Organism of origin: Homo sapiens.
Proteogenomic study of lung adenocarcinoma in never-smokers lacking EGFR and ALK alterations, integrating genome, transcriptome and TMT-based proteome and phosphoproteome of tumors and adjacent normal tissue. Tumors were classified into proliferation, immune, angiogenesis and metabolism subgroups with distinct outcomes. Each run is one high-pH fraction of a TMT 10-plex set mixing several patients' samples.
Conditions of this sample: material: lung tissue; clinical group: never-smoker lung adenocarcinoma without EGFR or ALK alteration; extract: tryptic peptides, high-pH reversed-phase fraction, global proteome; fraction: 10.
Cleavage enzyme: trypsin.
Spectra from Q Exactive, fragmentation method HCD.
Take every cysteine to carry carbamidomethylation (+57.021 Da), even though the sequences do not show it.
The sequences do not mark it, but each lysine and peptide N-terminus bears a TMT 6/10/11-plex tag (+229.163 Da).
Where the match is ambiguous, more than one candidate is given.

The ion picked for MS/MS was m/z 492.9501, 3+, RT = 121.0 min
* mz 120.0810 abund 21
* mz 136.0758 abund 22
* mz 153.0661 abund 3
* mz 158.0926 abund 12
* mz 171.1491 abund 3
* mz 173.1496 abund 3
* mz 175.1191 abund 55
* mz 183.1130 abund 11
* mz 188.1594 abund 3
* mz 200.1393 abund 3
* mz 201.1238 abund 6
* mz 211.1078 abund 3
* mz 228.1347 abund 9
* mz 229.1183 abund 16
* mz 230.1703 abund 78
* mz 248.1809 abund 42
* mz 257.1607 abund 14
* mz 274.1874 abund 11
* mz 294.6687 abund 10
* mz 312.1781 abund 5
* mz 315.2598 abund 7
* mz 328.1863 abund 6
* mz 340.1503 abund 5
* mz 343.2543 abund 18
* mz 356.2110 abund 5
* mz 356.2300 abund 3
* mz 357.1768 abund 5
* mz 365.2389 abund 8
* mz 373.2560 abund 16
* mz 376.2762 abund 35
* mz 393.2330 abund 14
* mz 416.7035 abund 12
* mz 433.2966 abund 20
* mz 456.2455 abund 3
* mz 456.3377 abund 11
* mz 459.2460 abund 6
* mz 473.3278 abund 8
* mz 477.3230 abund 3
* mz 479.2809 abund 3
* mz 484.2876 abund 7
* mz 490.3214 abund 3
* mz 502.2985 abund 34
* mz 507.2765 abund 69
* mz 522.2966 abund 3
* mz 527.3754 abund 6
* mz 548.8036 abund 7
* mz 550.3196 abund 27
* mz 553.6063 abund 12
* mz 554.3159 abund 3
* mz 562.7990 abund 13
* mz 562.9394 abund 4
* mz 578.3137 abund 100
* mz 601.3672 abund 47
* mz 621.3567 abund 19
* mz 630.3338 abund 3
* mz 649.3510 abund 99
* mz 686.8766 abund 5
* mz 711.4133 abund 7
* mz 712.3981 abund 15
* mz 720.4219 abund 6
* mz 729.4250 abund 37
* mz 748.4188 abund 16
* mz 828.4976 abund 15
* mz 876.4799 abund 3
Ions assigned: 175.12 -> y1+ +R | 274.19 -> y2+ +V | 373.26 -> y3+ +V | 502.30 -> y4+ +E | 601.37 -> y5+ +V | 729.43 -> y6+ +Q | 828.50 -> y7+ +V | 393.23 -> b1+ +Y | 507.28 -> b2+ +N | 578.31 -> b3+ +A | 649.35 -> b4+ +A | 748.42 -> b5+ +V | 876.48 -> b6+ +Q | 158.09 -> y1-NH3+ | 257.16 -> y2-NH3+ | 356.23 -> y3-NH3+ | 484.29 -> y4-H2O+ | 711.41 -> y6-H2O+ | 712.40 -> y6-NH3+ | 356.21 -> y6-H2O++ | 365.24 -> a1+ | 479.28 -> a2+ | 550.32 -> a3+ | 621.36 -> a4+ | 720.42 -> a5+ | 200.14 -> internal VQ-CO | 201.12 -> internal VE-CO | 211.11 -> internal VE-H2O | 228.13 -> internal VQ | 229.12 -> internal VE | 328.19 -> internal VEV | 357.18 -> internal QVE | 456.25 -> internal VQVE | 136.08 -> Imm-Y | 230.17 -> intact tag
Shortlist:
1. YNAAVQVEVVR (confidence 99%)
PTMs: only the fixed ones
Formula: C63[13C]4H110N17[15N]O19
Explained intensity: 74%
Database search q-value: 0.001
Source protein: Protein Wnt-7b (WNT7B, P56706)
Observed mass: 1475.828 Da
Order taken from the database: none